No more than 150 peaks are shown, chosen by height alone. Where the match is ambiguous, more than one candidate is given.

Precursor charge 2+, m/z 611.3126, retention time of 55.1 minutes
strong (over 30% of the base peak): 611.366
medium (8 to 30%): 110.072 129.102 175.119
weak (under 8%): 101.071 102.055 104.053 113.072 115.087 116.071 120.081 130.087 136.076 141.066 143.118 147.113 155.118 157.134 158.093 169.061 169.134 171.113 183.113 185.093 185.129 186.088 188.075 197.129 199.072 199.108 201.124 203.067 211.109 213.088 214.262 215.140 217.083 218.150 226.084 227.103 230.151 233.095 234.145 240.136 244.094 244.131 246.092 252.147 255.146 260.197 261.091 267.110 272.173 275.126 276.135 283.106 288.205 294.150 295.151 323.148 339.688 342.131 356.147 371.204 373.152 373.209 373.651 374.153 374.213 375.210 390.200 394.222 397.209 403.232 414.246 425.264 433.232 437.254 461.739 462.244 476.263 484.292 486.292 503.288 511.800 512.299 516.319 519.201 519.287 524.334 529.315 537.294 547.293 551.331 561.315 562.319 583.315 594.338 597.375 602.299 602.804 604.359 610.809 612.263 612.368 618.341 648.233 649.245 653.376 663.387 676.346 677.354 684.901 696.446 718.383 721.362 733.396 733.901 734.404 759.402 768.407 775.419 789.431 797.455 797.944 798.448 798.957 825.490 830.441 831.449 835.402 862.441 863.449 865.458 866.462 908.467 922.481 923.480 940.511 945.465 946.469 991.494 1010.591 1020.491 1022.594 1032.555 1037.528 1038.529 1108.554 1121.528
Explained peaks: y1 175.119, y2 288.205, y3 425.264, y4 524.334, y5 653.376, y6 768.407, y7 865.458, y7^2 433.232, y8 922.481, y8^2 461.739, y10 1108.554, b2 185.129, y1-NH3 158.093, a2 157.134, imm(E) 102.055, imm(H) 110.072, y8^2+i 462.244, y7+i 866.462, y8+i 923.480
Possible sequences:
#1 LADGPDEVHLR - 99%
PTMs: none
Formula: C52H84N16O18
Calculated monoisotopic mass: 1220.6149 Da
Bond coverage: 10 of 10
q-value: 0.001
Protein match: Acyl-CoA dehydrogenase (DPMN_187919, A0A9D4DPW6)
Protein positions: 393-403
Measured neutral mass: 1220.611 Da

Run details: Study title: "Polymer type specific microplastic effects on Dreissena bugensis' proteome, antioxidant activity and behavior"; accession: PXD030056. Taxon: Dreissena rostriformis bugensis. Experimental condition: material: digestive gland. Protease used: trypsin. These spectra were measured on Q Exactive HF-X.